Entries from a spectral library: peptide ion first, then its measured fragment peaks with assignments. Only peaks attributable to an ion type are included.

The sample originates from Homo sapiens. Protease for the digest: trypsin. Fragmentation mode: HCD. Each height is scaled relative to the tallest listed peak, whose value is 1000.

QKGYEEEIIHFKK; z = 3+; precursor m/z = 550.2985
[120.081, 339] "b2-H2O++"
[129.102, 1000] "y1-H2O"
[130.086, 227] "y1-NH3"
[136.076, 701] "imm Y"
[147.113, 321] "y1"
[239.150, 175] "b2-H2O"
[240.134, 216] "b2-NH3"
[257.197, 59] "y2-H2O"
[258.182, 51] "y2-NH3"
[275.208, 197] "y2"
[280.171, 81] "y4++"
[398.218, 128] "internal IHF"
[413.230, 98] "internal HFK"
[422.275, 231] "y3"
[448.772, 54] "y7-H2O++"
[526.314, 59] "internal IHFK"
[541.325, 74] "y4-H2O"
[544.624, 63] "precursor-NH3+++"
[559.334, 292] "y4"
[586.819, 48] "y9++"
[588.279, 92] "b5-H2O"
[589.260, 54] "b5-NH3"
[605.298, 63] "b10-H2O++"
[672.418, 222] "y5"
[717.319, 62] "b6-H2O"
[718.308, 67] "b6-NH3"
[785.505, 125] "y6"
[846.361, 131] "b7-H2O"
[864.380, 61] "b7"
[914.552, 72] "y7"
[959.453, 109] "b8-H2O"
[960.441, 75] "b8-NH3"
[1043.593, 105] "y8"
[1154.630, 47] "y9-H2O"
[1172.639, 49] "y9"
Estimated probability: 90%